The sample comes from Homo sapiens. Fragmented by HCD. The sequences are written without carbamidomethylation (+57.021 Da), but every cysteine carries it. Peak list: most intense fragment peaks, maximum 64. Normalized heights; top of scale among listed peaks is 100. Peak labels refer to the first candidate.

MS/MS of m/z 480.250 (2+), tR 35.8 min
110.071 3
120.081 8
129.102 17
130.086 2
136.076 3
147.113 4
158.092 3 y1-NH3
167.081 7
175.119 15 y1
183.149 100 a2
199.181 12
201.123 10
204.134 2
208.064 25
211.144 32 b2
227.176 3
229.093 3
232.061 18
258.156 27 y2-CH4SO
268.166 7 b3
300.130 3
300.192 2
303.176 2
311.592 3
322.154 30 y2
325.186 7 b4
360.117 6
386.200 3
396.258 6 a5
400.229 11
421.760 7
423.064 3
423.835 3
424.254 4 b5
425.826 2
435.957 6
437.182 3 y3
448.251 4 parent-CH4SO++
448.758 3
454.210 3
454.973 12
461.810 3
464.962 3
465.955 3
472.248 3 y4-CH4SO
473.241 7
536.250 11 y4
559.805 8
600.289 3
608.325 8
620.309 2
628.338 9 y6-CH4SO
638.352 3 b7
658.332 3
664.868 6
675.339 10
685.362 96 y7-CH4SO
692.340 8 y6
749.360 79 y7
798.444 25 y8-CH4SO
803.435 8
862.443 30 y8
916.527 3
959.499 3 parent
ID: PLGGVVDM(ox)R
Match probability: 99%
Formula: C40H70N12O13S
Matched intensity: 67%
Bonds covered: 8 of 8
Source protein: SHC-transforming protein 1 (SHC1, P29353)
Neutral mass: 958.485 Da
Order not fixed by the main ion series: none